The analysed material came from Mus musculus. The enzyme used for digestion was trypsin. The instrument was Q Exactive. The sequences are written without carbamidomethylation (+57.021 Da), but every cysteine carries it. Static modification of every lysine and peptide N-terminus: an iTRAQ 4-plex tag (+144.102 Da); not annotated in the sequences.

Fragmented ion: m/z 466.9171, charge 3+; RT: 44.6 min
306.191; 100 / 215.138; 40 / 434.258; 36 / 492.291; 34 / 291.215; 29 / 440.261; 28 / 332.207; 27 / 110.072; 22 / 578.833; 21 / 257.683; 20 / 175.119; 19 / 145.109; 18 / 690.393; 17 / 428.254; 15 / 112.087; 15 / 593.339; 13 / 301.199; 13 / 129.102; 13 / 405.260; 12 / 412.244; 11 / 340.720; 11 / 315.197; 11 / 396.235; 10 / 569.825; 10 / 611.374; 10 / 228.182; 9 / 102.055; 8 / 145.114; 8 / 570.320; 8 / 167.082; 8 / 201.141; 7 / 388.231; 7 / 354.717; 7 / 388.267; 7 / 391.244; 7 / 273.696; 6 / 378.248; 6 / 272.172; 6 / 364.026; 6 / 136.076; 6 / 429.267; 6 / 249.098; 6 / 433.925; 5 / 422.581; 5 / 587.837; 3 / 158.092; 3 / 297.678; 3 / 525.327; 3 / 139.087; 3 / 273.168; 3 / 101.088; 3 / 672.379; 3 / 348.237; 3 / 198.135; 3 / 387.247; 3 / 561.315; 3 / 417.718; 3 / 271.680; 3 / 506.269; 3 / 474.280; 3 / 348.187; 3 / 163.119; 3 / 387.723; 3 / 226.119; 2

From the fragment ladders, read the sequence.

Since the precursor at m/z 466.9171 has charge 3+, its neutral mass is 1397.729 Da.

Here is the y series, read from the C-terminus and starting from water plus a proton (19.018):
y1 291.215: +272.197 = K(+144.10)
y2 405.260: +114.045 = N
y3 492.291: +87.031 = S
y4 593.339: +101.048 = T
y5 690.393: +97.054 = P
End of the y ladder to MH+: 708.34 = a gap, not read here

b ladder from the N-terminus, baseline proton = 1.007:
b1 273.168: +272.161 = Q with the terminal +144.10
b2 429.267: +156.099 = R

From b 429.267, y 690.393 and the neutral mass: 280.08 = a gap, not read here

Sequence with mass gaps: QR[gap 280.08]PTSNK.

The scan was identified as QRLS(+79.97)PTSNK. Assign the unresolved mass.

LS(+79.97) accounts for the 280.08 gap (calc. 280.082).
Total: 1397.727 Da calculated, 1397.729 Da from the precursor.

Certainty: 99%
Ions assigned: 291.215 is y1 | 405.260 is y2 | 492.291 is y3 | 593.339 is y4 | 690.393 is y5 | 273.168 is b1 | 429.267 is b2 | 215.138 is b2^2 | 271.680 is b3^2 | 387.247 is y2-H2O | 388.231 is y2-NH3 | 474.280 is y3-H2O | 672.379 is y5-H2O | 412.244 is b2-NH3 | 525.327 is b3-NH3 | 611.374 is b4-H3PO4 | 306.191 is b4-H3PO4^2 | 354.717 is b5-H3PO4^2 | 434.258 is prec-H3PO4^3 | 112.087 is immonium R-NH3 | 145.109 is whole tag